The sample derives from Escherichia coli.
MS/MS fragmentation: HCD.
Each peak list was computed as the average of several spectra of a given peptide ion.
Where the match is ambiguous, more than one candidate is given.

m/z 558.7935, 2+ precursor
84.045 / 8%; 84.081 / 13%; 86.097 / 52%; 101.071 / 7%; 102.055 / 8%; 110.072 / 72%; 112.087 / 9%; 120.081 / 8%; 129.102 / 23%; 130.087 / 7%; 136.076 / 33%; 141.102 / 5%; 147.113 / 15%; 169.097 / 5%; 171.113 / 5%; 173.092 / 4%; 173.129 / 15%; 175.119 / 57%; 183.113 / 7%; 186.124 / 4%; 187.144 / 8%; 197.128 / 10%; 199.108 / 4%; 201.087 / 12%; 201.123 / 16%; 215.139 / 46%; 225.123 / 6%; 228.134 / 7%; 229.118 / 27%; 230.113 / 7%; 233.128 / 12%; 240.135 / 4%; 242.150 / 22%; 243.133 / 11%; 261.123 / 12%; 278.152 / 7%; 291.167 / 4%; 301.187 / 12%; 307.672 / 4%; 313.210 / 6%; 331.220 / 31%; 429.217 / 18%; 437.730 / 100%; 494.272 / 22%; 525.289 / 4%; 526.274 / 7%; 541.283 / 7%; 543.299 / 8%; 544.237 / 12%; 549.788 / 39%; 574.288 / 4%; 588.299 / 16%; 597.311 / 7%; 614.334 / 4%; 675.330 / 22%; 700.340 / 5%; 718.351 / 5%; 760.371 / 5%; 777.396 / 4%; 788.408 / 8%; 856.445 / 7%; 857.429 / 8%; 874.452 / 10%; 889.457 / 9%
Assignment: ELPYAPDRR (99%)
Modified residues: none; Elemental formula: C49H77N15O15; Source protein: DNA polymerase III subunit tau (dnaX, P06710); Location: 338-346; Residues whose order the peaks leave open: P6-D7
Ion assignments:
84.045 / 8% = Imm-E-H2O; 84.081 / 13% = ?; 86.097 / 52% = Imm-L/I; 101.071 / 7% = ?; 102.055 / 8% = a1; 110.072 / 72% = ?; 112.087 / 9% = Imm-R-NH3; 120.081 / 8% = ?; 129.102 / 23% = ?; 130.087 / 7% = ?; 136.076 / 33% = Imm-Y; 141.102 / 5% = int AP-CO; 147.113 / 15% = ?; 169.097 / 5% = int AP; 171.113 / 5% = ?; 173.092 / 4% = ?; 173.129 / 15% = ?; 175.119 / 57% = y1; 183.113 / 7% = ?; 186.124 / 4% = ?; 187.144 / 8% = ?; 197.128 / 10% = ?; 199.108 / 4% = ?; 201.087 / 12% = ?; 201.123 / 16% = ?; 215.139 / 46% = a2; 225.123 / 6% = b2-H2O; 228.134 / 7% = ?; 229.118 / 27% = ?; 230.113 / 7% = ?; 233.128 / 12% = int PY-CO; 240.135 / 4% = ?; 242.150 / 22% = ?; 243.133 / 11% = b2; 261.123 / 12% = int PY; 278.152 / 7% = ?; 291.167 / 4% = ?; 301.187 / 12% = ?; 307.672 / 4% = y5(2+); 313.210 / 6% = y2-H2O; 331.220 / 31% = y2; 429.217 / 18% = y3-NH3; 437.730 / 100% = y7(2+); 494.272 / 22% = y8(2+); 525.289 / 4% = y4-H2O; 526.274 / 7% = y4-NH3; 541.283 / 7% = ?; 543.299 / 8% = y4; 544.237 / 12% = int PYAPD; 549.788 / 39% = prec-H2O(2+); 574.288 / 4% = b5; 588.299 / 16% = ?; 597.311 / 7% = y5-NH3; 614.334 / 4% = y5; 675.330 / 22% = ?; 700.340 / 5% = int PYAPDR; 718.351 / 5% = ?; 760.371 / 5% = y6-NH3; 777.396 / 4% = y6; 788.408 / 8% = ?; 856.445 / 7% = y7-H2O; 857.429 / 8% = y7-NH3; 874.452 / 10% = y7; 889.457 / 9% = ?